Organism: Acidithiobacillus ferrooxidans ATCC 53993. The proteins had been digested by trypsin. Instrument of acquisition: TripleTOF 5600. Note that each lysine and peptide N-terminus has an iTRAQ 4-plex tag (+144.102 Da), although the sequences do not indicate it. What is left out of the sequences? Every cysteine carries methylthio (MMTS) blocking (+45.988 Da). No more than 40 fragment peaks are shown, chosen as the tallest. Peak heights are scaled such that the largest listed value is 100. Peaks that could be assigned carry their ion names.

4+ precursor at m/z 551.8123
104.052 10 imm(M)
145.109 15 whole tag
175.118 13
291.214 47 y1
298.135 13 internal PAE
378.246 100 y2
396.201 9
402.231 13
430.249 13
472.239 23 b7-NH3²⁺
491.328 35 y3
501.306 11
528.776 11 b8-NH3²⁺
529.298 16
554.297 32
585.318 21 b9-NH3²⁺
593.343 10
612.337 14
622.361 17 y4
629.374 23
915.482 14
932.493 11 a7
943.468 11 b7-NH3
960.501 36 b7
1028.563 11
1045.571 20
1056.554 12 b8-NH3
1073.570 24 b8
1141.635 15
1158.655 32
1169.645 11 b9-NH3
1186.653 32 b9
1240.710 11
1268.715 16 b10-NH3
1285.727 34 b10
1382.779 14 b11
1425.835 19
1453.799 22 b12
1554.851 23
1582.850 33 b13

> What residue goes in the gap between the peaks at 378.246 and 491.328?
The interval measures 113.082 and matches leucine or isoleucine (L/I), residue mass 113.084.

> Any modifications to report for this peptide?
No.

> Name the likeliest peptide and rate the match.
1) SGTRREELLVPAEMLSK [99%]

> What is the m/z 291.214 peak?
Peak at m/z 291.214, assigned y1: the last residue (K), charge 1+.

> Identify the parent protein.
Transcription termination factor Rho (rho, A0A2W1K5R8), residues 363 to 379.

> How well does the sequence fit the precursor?
A theoretical m/z of 551.8132 puts the error at -1.7 ppm.